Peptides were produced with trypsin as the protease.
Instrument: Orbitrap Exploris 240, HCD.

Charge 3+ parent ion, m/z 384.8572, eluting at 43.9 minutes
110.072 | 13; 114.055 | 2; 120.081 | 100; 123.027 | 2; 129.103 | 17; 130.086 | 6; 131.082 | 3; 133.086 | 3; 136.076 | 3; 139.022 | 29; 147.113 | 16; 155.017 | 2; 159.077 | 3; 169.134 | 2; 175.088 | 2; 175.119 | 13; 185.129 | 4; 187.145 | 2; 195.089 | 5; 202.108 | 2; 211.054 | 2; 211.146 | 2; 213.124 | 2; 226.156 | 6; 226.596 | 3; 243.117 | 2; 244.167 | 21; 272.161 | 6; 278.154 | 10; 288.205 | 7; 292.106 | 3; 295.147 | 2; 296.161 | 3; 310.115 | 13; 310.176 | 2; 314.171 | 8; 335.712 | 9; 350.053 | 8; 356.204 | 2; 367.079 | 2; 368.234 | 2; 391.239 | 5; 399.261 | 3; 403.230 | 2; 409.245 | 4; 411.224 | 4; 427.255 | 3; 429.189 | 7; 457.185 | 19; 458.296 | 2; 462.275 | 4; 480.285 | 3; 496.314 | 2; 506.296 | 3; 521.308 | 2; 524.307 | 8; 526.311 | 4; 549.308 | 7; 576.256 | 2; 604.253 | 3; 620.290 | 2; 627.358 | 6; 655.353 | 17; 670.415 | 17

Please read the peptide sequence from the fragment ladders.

A neutral mass of 1151.550 Da follows from the precursor at m/z 384.8572 with charge 3+.

y series, read from the C-terminus, starting from water plus a proton (19.018):
y1 147.113: +128.095 = K
y2 278.154: +131.041 = M
y3 391.239: +113.085 = L/I
y4 462.275: +71.036 = A
y5 549.308: +87.033 = S
Gap from the last y ion to MH+: 603.25 = an unread stretch

b series (read from the N-terminus; start 1.007, a proton):
b2 195.089: +194.082 = maybe G + H; order not shown
b3 310.115: +115.026 = D
b4 457.185: +147.070 = F
b5 604.253: +147.068 = F

Together the steps give {194.082}DFFSALMK, with each open stretch written as its mass. L = Leu or Ile.

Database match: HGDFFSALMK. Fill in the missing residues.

194.082 = HG (calculated 194.080)
Calculated mass 1151.543 Da; observed 1151.550 Da.

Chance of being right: 99%
Marked peaks:
F immonium: 120.081
b4: 457.185
y1-H2O: 129.103
y1: 147.113
H immonium: 110.072
b3: 310.115
y2: 278.154
a4: 429.189
y5: 549.308
int SAL: 272.161
y1-NH3: 130.086
y3: 391.239
b2: 195.089
int AL: 185.129
y4: 462.275
int SA-CO: 131.082
int SA: 159.077
b5: 604.253
b3-H2O: 292.106
int FF: 295.147
a5: 576.256